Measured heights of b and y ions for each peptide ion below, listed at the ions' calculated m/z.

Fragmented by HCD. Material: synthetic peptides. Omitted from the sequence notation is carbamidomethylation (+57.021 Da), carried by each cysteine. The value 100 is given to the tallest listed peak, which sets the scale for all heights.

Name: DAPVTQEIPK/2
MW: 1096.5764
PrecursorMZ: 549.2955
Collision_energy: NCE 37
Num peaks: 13
147.113 12 y1
187.071 10 b2
244.166 100 y2
284.124 8 b3
357.250 11 y3
383.193 1 b4
407.737 2 y7^2
456.263 29 y8^2
486.292 6 y4
614.351 7 y5
715.398 71 y6
814.467 28 y7
911.520 13 y8

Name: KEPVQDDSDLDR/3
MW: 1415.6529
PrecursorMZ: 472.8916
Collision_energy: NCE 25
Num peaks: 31
175.119 13 y1
202.119 3 y3^2
227.637 5 b4^2
258.145 20 b2
259.632 2 y4^2
290.146 24 y2
291.666 23 b5^2
303.148 8 y5^2
349.179 5 b6^2
355.198 12 b3
360.662 3 y6^2
403.230 50 y3
406.693 4 b7^2
418.175 2 y7^2
450.209 7 b8^2
454.266 100 b4
482.204 5 y8^2
507.722 1 b9^2
518.257 59 y4
531.739 1 y9^2
564.264 1 b10^2
580.265 12 y10^2
582.325 20 b5
605.289 77 y5
697.352 12 b6
720.316 34 y6
812.378 12 b7
835.343 74 y7
899.411 2 b8
963.401 3 y8
1014.437 4 b9

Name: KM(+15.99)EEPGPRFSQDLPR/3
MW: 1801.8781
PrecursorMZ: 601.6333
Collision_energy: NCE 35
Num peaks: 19
175.119 11 y1
272.172 8 y2
276.138 2 b2
385.256 48 y3
405.180 1 b3
471.229 1 b8^2
500.283 3 y4
534.223 2 b4
558.301 2 y9^2
586.812 3 y10^2
628.341 1 y5
635.339 100 y11^2
688.297 1 b6
699.860 17 y12^2
709.822 4 b12^2
715.373 5 y6
764.381 45 y13^2
837.899 24 y14^2
862.442 5 y7

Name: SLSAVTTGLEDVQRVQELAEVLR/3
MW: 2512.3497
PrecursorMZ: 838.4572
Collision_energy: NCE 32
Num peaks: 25
175.119 30 y1
201.123 51 b2
288.155 16 b3
288.203 6 y2
294.179 5 y5^2
359.193 21 b4
387.271 4 y3
458.261 11 b5
559.309 4 b6
606.857 4 y10^2
670.886 6 y11^2
700.435 4 y6
720.420 20 y12^2
729.383 5 b14^2
777.934 13 y13^2
842.455 17 y14^2
842.947 15 b16^2
898.997 9 y15^2
927.508 52 y16^2
957.536 7 y8
978.031 44 y17^2
1028.555 100 y18^2
1078.089 33 y19^2
1113.608 12 y20^2
1157.124 36 y21^2

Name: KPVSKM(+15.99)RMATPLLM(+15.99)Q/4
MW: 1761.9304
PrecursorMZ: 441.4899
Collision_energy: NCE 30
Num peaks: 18
147.076 81 y1
226.155 5 b2
294.112 11 y2
325.223 4 b3
344.197 1 b6^2
382.876 3 b10^3
415.227 31 b11^3
422.247 2 b7^2
452.921 10 b12^3
490.616 3 b13^3
523.286 4 b9^2
573.810 26 b10^2
617.333 3 y5
622.336 4 b11^2
678.878 100 b12^2
687.386 19 b6
735.420 28 b13^2
1146.612 2 b10

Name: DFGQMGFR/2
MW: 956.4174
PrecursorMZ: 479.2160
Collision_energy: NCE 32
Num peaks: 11
175.119 17 y1
263.103 18 b2
319.658 1 y5^2
320.124 4 b3
322.187 3 y2
379.209 21 y3
448.183 1 b4
510.249 34 y4
638.308 13 y5
695.329 100 y6
842.398 2 y7

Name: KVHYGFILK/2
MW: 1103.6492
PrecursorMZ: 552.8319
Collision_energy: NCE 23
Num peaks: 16
147.113 37 y1
228.171 16 b2
260.197 16 y2
365.230 16 b3
373.281 3 y3
423.237 7 b7^2
439.250 100 y7^2
479.779 16 b8^2
488.784 39 y8^2
528.293 8 b4
577.371 14 y5
740.434 34 y6
845.467 26 b7
877.493 63 y7
958.551 34 b8
976.561 30 y8